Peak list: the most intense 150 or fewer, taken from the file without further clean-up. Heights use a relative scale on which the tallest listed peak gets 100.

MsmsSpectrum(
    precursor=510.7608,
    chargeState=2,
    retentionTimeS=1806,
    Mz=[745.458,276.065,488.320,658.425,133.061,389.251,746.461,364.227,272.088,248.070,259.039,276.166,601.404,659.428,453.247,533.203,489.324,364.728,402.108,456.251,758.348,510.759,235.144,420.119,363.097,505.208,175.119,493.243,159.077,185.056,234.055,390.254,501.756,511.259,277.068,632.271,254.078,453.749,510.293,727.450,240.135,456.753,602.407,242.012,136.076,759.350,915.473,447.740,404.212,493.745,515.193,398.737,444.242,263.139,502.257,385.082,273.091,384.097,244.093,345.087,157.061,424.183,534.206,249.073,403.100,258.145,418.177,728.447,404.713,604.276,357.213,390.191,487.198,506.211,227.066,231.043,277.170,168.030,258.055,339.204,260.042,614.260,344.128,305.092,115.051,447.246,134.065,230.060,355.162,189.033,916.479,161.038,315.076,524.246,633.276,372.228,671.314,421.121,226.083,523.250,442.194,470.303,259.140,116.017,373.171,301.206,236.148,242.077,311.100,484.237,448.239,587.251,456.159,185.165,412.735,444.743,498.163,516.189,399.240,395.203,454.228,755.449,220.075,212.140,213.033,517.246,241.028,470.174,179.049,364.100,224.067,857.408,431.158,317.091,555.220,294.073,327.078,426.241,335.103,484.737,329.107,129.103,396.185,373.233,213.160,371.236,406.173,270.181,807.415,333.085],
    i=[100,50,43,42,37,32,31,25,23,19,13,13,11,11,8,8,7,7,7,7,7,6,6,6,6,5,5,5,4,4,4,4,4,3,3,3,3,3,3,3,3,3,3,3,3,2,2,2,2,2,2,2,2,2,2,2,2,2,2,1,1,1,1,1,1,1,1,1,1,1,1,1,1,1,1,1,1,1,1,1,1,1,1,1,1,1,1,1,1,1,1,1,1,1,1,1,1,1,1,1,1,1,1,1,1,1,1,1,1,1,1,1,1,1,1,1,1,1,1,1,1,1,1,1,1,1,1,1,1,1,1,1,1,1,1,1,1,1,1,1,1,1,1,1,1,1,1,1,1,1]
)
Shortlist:
* DC(cam)SGLVLTR (confidence 0.99)
Formula: C41H73N13O15S
Monoisotopic mass: 1019.5070 Da
Matched intensity: 72%
Measured neutral mass: 1019.507 Da
Annotated peaks: 175.119 y1 +R, 276.166 y2 +T, 389.251 y3 +L, 488.320 y4 +V, 601.404 y5 +L, 301.206 y5²⁺, 658.425 y6 +G, 745.458 y7 +S, 453.247 y8²⁺ +C(cam), 276.065 b2 +DC(cam), 363.097 b3 +S, 420.119 b4 +G, 533.203 b5 +L, 632.271 b6 +V, 259.140 y2-NH3, 372.228 y3-NH3, 727.450 y7-H2O, 364.227 y7-H2O²⁺, 444.242 y8-H2O²⁺, 258.055 b2-H2O, 345.087 b3-H2O, 402.108 b4-H2O, 515.193 b5-H2O, 614.260 b6-H2O, 248.070 a2, 335.103 a3, 505.208 a5, 604.276 a6, 501.756 precursor-H2O²⁺, 510.759 precursor²⁺, 185.165 int(LV-CO), 213.160 int(LV), 240.135 int(SGL-H2O), 258.145 int(SGL), 270.181 int(GLV), 305.092 int(C(cam)SG), 357.213 int(SGLV), 418.177 int(C(cam)SGL), 249.073 a2 iso1, 277.068 b2 iso1, 277.170 y2 iso1, 364.100 b3 iso1, 364.728 y7-H2O²⁺ iso1, 373.233 y3-NH3 iso1, 390.254 y3 iso1, 421.121 b4 iso1, 444.743 y8-H2O²⁺ iso1, 453.749 y8²⁺ iso1, 489.324 y4 iso1, 502.257 precursor-H2O²⁺ iso1, 506.211 a5 iso1, 511.259 precursor²⁺ iso1, 534.206 b5 iso1, 602.407 y5 iso1, 633.276 b6 iso1, 659.428 y6 iso1, 728.447 y7-H2O iso1, 746.461 y7 iso1

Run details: Sample conditions: run type: standard. Ions fragmented via HCD. Source: synthetic peptides.